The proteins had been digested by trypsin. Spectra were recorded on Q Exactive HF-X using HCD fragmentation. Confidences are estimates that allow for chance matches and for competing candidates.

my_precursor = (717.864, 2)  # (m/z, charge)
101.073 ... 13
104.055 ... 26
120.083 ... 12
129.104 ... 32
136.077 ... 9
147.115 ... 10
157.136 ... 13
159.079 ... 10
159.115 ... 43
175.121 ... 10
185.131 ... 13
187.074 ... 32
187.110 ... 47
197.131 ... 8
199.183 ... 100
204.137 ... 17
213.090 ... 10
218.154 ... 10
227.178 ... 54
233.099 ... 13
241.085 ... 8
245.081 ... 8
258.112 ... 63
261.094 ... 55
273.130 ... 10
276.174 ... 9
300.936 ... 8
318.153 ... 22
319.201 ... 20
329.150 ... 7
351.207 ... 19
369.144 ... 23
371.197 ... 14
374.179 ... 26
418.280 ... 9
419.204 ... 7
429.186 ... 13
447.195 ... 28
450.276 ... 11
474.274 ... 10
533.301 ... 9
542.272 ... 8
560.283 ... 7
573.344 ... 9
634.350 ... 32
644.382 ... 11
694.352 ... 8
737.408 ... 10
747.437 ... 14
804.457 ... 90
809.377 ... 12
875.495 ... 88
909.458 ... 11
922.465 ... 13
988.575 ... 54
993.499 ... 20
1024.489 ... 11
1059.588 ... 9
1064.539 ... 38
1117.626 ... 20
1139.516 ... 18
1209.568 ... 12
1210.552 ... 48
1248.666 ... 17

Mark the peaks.
147.115 [y1 +K]; 218.154 [y2 +A]; 694.352 [y6]; 809.377 [y7 +D]; 922.465 [y8 +L]; 993.499 [y9 +A]; 1064.539 [y10 +A]; 1248.666 [y12 +AI]; 187.074 [b2 +DA]; 258.112 [b3 +A]; 371.197 [b4 +I]; 129.104 [y1-H2O]; 159.079 [a2]; 120.083 [imm F]

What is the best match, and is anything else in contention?
DAAIAALDFEEAAK
Est. probability: 90%
Apparently also in the isolation window: SVMELAGITDVTAK, 2+, precursor 717.89. Ions: 187.110 [b2]; 318.153 [b3]; 319.201 [y3]; 447.195 [b4]; 533.301 [y5]; 560.283 [b5]; 634.350 [y6]; 747.437 [y7]; 804.457 [y8]; 875.495 [y9]; 988.575 [y10]; 1117.626 [y11]